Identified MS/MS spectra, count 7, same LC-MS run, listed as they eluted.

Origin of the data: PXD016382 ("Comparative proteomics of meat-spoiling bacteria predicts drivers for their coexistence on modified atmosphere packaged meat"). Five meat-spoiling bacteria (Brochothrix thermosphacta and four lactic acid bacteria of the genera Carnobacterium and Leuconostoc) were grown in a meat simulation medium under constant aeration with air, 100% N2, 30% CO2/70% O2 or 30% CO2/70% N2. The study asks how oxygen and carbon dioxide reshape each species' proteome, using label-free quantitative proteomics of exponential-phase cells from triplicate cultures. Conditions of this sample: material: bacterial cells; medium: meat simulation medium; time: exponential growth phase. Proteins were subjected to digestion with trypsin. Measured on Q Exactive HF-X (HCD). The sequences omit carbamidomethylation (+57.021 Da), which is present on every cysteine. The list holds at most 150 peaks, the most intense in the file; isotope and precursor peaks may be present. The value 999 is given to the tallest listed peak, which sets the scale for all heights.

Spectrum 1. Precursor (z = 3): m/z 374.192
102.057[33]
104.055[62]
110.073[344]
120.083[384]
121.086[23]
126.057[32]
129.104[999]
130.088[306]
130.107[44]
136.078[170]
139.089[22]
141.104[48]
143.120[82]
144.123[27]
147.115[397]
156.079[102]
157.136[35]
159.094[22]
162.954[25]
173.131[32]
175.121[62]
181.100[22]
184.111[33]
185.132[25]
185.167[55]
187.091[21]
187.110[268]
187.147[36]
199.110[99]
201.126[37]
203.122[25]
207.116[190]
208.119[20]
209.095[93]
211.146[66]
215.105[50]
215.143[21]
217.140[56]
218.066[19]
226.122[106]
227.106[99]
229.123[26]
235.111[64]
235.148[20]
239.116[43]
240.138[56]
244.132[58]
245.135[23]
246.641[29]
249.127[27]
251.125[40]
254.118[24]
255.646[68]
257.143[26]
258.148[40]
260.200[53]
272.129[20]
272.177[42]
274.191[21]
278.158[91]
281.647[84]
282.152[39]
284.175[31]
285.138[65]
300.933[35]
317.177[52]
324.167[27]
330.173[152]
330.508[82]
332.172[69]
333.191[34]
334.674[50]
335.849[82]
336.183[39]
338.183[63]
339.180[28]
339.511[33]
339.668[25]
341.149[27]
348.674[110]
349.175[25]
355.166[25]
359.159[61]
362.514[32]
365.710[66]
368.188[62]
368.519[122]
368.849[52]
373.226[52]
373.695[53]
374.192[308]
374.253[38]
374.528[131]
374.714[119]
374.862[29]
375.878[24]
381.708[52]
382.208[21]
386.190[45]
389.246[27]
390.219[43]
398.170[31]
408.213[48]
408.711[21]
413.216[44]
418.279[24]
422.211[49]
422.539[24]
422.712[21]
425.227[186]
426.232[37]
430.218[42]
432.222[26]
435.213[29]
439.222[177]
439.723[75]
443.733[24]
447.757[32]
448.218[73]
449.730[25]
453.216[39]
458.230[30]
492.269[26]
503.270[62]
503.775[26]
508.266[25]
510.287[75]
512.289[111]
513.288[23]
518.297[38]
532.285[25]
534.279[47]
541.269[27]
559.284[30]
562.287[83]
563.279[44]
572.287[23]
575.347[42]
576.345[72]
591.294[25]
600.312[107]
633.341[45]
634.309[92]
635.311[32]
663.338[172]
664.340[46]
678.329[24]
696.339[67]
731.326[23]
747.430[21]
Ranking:
- DKDVTHFMK	99%
Molecular formula: C49H77N13O15S
From protein: RNA polymerase factor sigma-54 (rpoN, A0AAW9K617)
Stretches of unproven order: none
Peak annotations: 147.115 [y1], 278.158 [y2], 425.227 [y3], 562.287 [y4], 281.647 [y4^2], 663.338 [y5], 332.172 [y5^2], 381.708 [y6^2], 439.222 [y7^2], 503.270 [y8^2], 335.849 [y8^3], 244.132 [b2], 359.159 [b3], 458.230 [b4], 559.284 [b5], 696.339 [b6], 348.674 [b6^2], 422.211 [b7^2], 129.104 [y1-H2O], 130.088 [y1-NH3], 430.218 [y7-H2O^2], 226.122 [b2-H2O], 227.106 [b2-NH3], 341.149 [b3-H2O], 541.269 [b5-H2O], 678.329 [b6-H2O], 339.668 [b6-H2O^2], 368.188 [precursor-H2O^3], 368.519 [precursor-NH3^3], 374.192 [precursor^3], 386.190 [internal-THF], 453.216 [internal-DVTH], 104.055 [imm M], 110.073 [imm H], 120.083 [imm F], 121.086 [imm F+i], 130.107 [y1-H2O+i], 245.135 [b2+i], 282.152 [y4^2+i], 336.183 [y8^3+i], 349.175 [b6^2+i], 368.849 [precursor-NH3^3+i], 374.528 [precursor^3+i], 374.862 [precursor^3+2i], 382.208 [y6^2+i], 422.712 [b7^2+i], 426.232 [y3+i], 439.723 [y7^2+i], 503.775 [y8^2+i], 664.340 [y5+i]

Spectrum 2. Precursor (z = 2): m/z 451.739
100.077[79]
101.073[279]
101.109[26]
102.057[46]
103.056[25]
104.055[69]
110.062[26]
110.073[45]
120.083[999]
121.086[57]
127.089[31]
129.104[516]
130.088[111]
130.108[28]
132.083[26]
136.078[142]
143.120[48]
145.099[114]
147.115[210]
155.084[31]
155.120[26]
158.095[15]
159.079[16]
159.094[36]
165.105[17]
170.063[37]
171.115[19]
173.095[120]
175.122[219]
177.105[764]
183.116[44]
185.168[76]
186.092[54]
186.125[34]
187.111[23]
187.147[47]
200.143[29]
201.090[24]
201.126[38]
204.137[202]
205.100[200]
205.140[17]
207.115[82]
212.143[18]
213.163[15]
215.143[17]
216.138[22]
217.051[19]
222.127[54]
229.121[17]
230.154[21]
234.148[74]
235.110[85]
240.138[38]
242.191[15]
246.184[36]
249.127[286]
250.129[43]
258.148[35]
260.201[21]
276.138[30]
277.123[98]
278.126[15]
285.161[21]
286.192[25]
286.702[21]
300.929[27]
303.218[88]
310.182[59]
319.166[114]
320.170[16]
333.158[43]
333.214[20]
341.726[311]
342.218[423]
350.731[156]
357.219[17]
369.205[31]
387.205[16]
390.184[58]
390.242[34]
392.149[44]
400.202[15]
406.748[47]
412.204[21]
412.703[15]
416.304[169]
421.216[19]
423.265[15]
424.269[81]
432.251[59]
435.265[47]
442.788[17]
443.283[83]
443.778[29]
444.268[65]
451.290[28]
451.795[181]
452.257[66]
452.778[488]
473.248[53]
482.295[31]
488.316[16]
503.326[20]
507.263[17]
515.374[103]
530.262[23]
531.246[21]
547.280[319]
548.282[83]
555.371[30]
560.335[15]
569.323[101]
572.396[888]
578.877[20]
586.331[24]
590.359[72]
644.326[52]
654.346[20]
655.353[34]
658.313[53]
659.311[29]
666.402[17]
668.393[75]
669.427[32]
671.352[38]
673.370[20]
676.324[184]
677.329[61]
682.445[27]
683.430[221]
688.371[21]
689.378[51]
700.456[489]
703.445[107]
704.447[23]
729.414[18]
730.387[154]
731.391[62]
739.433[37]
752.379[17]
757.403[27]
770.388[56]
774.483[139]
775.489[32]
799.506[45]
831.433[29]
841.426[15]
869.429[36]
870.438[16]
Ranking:
- ATGSIYYK	90%
Molecular formula: C42H63N9O13
From protein: Pitrilysin family protein (RAK27_06505, A0AAW9K1V1)
Stretches of unproven order: none
Peak annotations: 147.115 [y1], 310.182 [y2], 473.248 [y3], 586.331 [y4], 673.370 [y5], 730.387 [y6], 831.433 [y7], 173.095 [b2], 129.104 [y1-H2O], 130.088 [y1-NH3], 285.161 [y4-NH3^2], 655.353 [y5-H2O], 155.084 [b2-H2O], 145.099 [a2], 101.109 [imm K], 136.078 [imm Y], 130.108 [y1-H2O+i], 731.391 [y6+i]
Likely interfering peptide: KAISLGVSK/2 at m/z 451.79, with 200.143 [b2], 234.148 [y2], 390.242 [y4], 503.326 [y5], 590.359 [y6], 703.445 [y7], 774.483 [y8]

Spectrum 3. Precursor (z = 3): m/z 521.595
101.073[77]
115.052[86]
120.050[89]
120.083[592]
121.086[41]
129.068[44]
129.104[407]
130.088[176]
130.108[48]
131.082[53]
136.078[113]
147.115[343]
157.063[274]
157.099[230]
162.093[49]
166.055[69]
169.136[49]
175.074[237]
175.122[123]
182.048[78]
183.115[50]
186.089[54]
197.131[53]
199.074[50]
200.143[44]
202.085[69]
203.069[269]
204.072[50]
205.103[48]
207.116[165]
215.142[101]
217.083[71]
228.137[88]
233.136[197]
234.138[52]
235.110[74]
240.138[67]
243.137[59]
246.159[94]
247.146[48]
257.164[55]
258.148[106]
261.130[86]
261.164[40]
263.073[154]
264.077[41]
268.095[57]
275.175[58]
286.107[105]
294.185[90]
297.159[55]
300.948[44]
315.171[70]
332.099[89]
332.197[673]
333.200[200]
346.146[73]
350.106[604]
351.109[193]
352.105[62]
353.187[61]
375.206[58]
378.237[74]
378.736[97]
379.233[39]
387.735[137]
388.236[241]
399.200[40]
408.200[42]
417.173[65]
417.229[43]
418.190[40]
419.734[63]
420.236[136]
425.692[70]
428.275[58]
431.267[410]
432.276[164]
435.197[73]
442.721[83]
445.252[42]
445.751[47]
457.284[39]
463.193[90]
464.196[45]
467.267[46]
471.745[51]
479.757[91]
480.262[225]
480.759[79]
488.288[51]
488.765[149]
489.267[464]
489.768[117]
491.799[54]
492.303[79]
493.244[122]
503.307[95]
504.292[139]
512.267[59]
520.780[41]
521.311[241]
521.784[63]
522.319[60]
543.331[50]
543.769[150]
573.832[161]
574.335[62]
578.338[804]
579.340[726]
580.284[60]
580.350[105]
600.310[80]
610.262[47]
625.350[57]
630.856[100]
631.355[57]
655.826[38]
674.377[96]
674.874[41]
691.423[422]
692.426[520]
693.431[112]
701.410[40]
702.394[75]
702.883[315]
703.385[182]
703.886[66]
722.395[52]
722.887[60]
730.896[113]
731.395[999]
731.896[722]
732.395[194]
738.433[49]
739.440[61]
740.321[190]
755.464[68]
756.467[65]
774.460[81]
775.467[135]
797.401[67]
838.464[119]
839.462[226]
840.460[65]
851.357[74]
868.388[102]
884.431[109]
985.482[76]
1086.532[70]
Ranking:
- FSELTTSGDHIEAR	90%
Molecular formula: C66H103N19O25
From protein: Septation ring formation regulator EzrA (ezrA, A0AAW9JUH8)
Stretches of unproven order: F1-S2, G8-D9
Peak annotations: 175.122 [y1], 246.159 [y2], 375.206 [y3], 488.288 [y4], 625.350 [y5], 797.401 [y7], 399.200 [y7^2], 884.431 [y8], 442.721 [y8^2], 985.482 [y9], 493.244 [y9^2], 1086.532 [y10], 543.769 [y10^2], 600.310 [y11^2], 235.110 [b2], 655.826 [y12-H2O^2], 346.146 [b3-H2O], 207.116 [a2], 120.083 [imm F], 121.086 [imm F+i]
Likely interfering peptide: SDM(ox)IFVGQK/2 at m/z 520.76, with 147.115 [y1], 203.069 [b2], 275.175 [y2], 332.197 [y3], 350.106 [b3], 431.267 [y4], 463.193 [b4], 578.338 [y5], 610.262 [b5], 691.423 [y6], 838.464 [y7]

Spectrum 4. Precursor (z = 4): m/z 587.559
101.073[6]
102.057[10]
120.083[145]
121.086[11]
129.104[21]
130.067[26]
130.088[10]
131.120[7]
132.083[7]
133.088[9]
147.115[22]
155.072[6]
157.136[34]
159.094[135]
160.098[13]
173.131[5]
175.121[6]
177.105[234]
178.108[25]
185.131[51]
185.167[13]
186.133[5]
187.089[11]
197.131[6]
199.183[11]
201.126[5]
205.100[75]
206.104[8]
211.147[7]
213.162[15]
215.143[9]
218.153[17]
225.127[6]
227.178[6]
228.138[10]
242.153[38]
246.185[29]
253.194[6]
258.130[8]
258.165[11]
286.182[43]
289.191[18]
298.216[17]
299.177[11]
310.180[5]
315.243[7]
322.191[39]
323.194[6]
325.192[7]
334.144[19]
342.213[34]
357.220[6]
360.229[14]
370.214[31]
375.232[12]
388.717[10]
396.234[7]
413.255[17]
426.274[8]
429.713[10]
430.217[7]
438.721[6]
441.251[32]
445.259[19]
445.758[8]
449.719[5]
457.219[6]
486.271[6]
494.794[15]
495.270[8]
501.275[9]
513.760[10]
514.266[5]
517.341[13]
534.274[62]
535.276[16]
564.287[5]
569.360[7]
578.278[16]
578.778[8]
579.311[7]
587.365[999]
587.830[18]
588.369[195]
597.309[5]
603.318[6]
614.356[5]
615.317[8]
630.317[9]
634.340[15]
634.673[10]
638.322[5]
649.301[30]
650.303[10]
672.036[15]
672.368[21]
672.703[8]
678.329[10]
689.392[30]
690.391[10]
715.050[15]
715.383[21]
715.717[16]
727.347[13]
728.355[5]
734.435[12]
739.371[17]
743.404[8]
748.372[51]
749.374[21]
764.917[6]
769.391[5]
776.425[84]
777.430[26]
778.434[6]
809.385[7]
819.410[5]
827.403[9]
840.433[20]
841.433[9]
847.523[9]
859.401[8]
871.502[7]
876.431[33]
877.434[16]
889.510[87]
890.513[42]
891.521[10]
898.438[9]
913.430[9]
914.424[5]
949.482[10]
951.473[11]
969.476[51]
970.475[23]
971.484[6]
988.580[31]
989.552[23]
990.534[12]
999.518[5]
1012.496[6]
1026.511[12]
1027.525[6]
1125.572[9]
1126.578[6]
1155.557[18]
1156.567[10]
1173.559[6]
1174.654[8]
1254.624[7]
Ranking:
- GFEITRDPDAAWVLSGDKLEK	99%
Molecular formula: C105H163N27O34
From protein: GTPase Obg (obgE, A0AAW9JWZ7)
Stretches of unproven order: G1-F2, T5-D7, P8-A11, G16-D17, K18-E20
Peak annotations: 147.115 [y1], 517.341 [y4], 689.392 [y6], 776.425 [y7], 388.717 [y7^2], 889.510 [y8], 445.259 [y8^2], 988.580 [y9], 494.794 [y9^2], 1174.654 [y10], 764.917 [y14^2], 634.340 [y17^3], 672.036 [y18^3], 715.050 [y19^3], 205.100 [b2], 334.144 [b3], 819.410 [b7], 1173.559 [b11], 129.104 [y1-H2O], 130.088 [y1-NH3], 614.356 [y5-H2O], 672.368 [y6-NH3], 871.502 [y8-H2O], 187.089 [b2-H2O], 1155.557 [b11-H2O], 578.278 [b11-H2O^2], 177.105 [a2], 173.131 [internal-LS-CO], 185.167 [internal-VL-CO], 197.131 [internal-IT-H2O], 201.126 [internal-LS], 213.162 [internal-VL], 215.143 [internal-IT], 357.220 [internal-DKL], 486.271 [internal-ITRD], 102.057 [imm E], 120.083 [imm F], 159.094 [imm W], 121.086 [imm F+i], 160.098 [imm W+i], 178.108 [a2+i], 206.104 [b2+i], 445.758 [y8^2+i], 578.778 [b11-H2O^2+i], 634.673 [y17^3+i], 690.391 [y6+i], 715.383 [y19^3+i], 715.717 [y19^3+2i], 777.430 [y7+i], 778.434 [y7+2i], 890.513 [y8+i], 891.521 [y8+2i], 1156.567 [b11-H2O+i]
Likely interfering peptide: ALLQVDPDFR/2 at m/z 587.32, with 175.121 [y1], 185.131 [b2], 298.216 [b3], 322.191 [y2], 426.274 [b4], 534.274 [y4], 649.301 [y5], 748.372 [y6], 876.431 [y7]

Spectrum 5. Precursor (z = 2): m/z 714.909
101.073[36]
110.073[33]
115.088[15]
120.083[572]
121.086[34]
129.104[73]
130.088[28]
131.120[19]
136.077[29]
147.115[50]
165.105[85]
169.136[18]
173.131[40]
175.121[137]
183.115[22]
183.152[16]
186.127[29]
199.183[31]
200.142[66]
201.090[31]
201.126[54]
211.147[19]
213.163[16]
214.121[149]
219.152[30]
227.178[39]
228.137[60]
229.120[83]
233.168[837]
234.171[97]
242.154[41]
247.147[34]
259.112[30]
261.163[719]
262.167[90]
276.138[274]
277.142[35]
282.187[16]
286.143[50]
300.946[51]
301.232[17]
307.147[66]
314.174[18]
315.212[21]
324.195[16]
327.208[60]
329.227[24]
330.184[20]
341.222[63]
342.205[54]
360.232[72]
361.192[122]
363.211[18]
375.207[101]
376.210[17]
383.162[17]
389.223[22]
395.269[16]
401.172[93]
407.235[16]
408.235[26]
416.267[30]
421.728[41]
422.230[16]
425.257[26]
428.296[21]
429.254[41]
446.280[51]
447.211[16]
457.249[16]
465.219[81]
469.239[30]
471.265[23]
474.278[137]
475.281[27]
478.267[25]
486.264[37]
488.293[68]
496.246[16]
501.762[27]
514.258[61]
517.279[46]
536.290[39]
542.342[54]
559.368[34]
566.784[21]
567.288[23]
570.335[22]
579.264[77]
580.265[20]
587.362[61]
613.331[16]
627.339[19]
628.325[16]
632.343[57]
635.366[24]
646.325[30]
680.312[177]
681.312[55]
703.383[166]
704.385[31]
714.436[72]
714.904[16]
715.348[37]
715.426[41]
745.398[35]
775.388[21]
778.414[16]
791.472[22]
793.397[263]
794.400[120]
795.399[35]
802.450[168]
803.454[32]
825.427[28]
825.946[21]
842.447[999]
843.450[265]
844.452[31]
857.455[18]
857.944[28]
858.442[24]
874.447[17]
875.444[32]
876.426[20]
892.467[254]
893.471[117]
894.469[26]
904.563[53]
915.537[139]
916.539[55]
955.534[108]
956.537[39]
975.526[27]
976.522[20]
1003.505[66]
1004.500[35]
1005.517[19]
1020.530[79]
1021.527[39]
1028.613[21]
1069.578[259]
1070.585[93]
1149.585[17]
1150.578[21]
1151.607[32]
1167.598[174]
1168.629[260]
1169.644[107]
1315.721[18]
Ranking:
- IFVNLPVENLDR	99%
Molecular formula: C65H105N17O19
From protein: VOC family protein (RAK27_16720, A0AAW9JXI1)
Stretches of unproven order: N9-D11
Peak annotations: 175.121 [y1], 517.279 [y4], 646.325 [y5], 745.398 [y6], 842.447 [y7], 421.728 [y7^2], 955.534 [y8], 478.267 [y8^2], 1069.578 [y9], 1315.721 [y11], 261.163 [b2], 360.232 [b3], 474.278 [b4], 587.362 [b5], 825.427 [y7-NH3], 457.249 [b4-NH3], 570.335 [b5-NH3], 233.168 [a2], 446.280 [a4], 559.368 [a5], 714.904 [precursor^2], 183.152 [internal-LP-CO], 186.127 [internal-VN-CO], 200.142 [internal-NL-CO], 201.126 [internal-VE-CO], 211.147 [internal-LP], 214.121 [internal-VN], 219.152 [internal-FV-CO], 228.137 [internal-NL], 229.120 [internal-VE], 247.147 [internal-FV], 327.208 [internal-VNL], 361.192 [internal-FVN], 120.083 [imm F], 121.086 [imm F+i], 234.171 [a2+i], 262.167 [b2+i], 422.230 [y7^2+i], 475.281 [b4+i], 843.450 [y7+i], 844.452 [y7+2i], 956.537 [y8+i], 1070.585 [y9+i]
Likely interfering peptide: GDLDILVATDVAAR/2 at m/z 714.90, with 286.143 [b3], 401.172 [b4], 416.267 [y4], 514.258 [b5], 627.339 [b6], 632.343 [y6], 703.383 [y7], 802.450 [y8], 915.537 [y9]

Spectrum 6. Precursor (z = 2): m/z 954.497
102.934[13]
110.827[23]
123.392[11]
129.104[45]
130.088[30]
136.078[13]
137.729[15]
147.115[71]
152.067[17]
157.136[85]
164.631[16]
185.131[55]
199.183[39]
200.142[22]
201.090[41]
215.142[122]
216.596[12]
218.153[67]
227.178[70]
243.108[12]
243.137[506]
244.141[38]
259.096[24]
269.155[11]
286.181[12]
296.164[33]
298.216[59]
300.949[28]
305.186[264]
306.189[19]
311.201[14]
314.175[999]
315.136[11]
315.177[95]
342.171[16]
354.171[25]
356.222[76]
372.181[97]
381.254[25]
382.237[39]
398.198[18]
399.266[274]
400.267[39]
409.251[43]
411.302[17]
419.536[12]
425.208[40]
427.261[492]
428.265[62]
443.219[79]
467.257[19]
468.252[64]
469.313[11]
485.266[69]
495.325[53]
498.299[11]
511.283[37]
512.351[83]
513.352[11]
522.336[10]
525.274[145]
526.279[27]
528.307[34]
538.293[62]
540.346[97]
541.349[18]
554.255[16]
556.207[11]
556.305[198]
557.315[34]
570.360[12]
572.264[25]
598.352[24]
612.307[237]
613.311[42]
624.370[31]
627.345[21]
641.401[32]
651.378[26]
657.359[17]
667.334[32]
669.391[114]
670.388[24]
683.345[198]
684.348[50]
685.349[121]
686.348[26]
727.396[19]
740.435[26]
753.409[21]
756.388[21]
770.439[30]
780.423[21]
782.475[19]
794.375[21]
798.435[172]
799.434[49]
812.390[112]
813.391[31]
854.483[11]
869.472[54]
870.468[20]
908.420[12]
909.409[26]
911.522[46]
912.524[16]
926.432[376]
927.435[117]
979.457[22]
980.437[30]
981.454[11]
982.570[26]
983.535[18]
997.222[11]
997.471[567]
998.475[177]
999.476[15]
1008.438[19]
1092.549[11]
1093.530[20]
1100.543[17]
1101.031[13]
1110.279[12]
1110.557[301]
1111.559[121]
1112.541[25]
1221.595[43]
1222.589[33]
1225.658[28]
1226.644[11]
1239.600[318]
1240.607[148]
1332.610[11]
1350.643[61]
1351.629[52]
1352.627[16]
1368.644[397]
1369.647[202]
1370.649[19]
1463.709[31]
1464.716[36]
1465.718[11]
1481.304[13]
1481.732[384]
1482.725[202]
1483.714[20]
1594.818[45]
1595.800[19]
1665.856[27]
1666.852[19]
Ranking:
- LEAILEELANEASGYSAK	99%
Molecular formula: C83H134N20O31
From protein: Daptomycin-sensing surface protein LiaX (liaX, A0AAW9JQL8)
Stretches of unproven order: L1-E2
Peak annotations: 147.115 [y1], 218.153 [y2], 305.186 [y3], 468.252 [y4], 525.274 [y5], 612.307 [y6], 683.345 [y7], 812.390 [y8], 926.432 [y9], 997.471 [y10], 1110.557 [y11], 1239.600 [y12], 1368.644 [y13], 1481.732 [y14], 1594.818 [y15], 1665.856 [y16], 243.137 [b2], 314.175 [b3], 427.261 [b4], 540.346 [b5], 669.391 [b6], 798.435 [b7], 911.522 [b8], 1225.658 [b11], 129.104 [y1-H2O], 130.088 [y1-NH3], 200.142 [y2-H2O], 794.375 [y8-H2O], 908.420 [y9-H2O], 909.409 [y9-NH3], 979.457 [y10-H2O], 980.437 [y10-NH3], 1092.549 [y11-H2O], 1093.530 [y11-NH3], 1221.595 [y12-H2O], 1350.643 [y13-H2O], 1351.629 [y13-NH3], 1463.709 [y14-H2O], 1464.716 [y14-NH3], 296.164 [b3-H2O], 409.251 [b4-H2O], 522.336 [b5-H2O], 651.378 [b6-H2O], 780.423 [b7-H2O], 215.142 [a2], 286.181 [a3], 399.266 [a4], 512.351 [a5], 770.439 [a7], 157.136 [internal-AI-CO], 185.131 [internal-AI], 199.183 [internal-IL-CO], 201.090 [internal-EA], 227.178 [internal-IL], 259.096 [internal-EE], 298.216 [internal-AIL], 315.136 [internal-ANE], 354.171 [internal-LEE-H2O], 356.222 [internal-ILE], 372.181 [internal-LEE], 443.219 [internal-EELA], 485.266 [internal-ILEE], 136.078 [imm Y], 244.141 [b2+i], 306.189 [y3+i], 315.177 [b3+i], 400.267 [a4+i], 428.265 [b4+i], 513.352 [a5+i], 526.279 [y5+i], 541.349 [b5+i], 613.311 [y6+i], 670.388 [b6+i], 684.348 [y7+i], 799.434 [b7+i], 813.391 [y8+i], 912.524 [b8+i], 927.435 [y9+i], 998.475 [y10+i], 999.476 [y10+2i], 1111.559 [y11+i], 1222.589 [y12-H2O+i], 1240.607 [y12+i], 1352.627 [y13-NH3+i], 1369.647 [y13+i], 1370.649 [y13+2i], 1465.718 [y14-NH3+i], 1482.725 [y14+i], 1666.852 [y16+i]

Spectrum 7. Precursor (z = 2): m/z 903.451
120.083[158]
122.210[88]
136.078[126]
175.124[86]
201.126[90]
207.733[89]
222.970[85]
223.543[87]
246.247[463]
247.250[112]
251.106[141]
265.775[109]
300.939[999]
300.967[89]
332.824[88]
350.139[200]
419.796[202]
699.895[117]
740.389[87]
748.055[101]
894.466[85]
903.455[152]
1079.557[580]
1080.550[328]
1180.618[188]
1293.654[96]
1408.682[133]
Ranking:
- YSFDLTPELFSDLMK	90%
Molecular formula: C84H124N16O26S
From protein: Methyltransferase domain-containing protein (RAK27_15500, A0AAW9JT87)
Stretches of unproven order: Y1-S2, L5-T6, P7-K15
Peak annotations: 1079.557 [y9], 1293.654 [y11], 1408.682 [y12], 251.106 [b2], 120.083 [imm F], 136.078 [imm Y]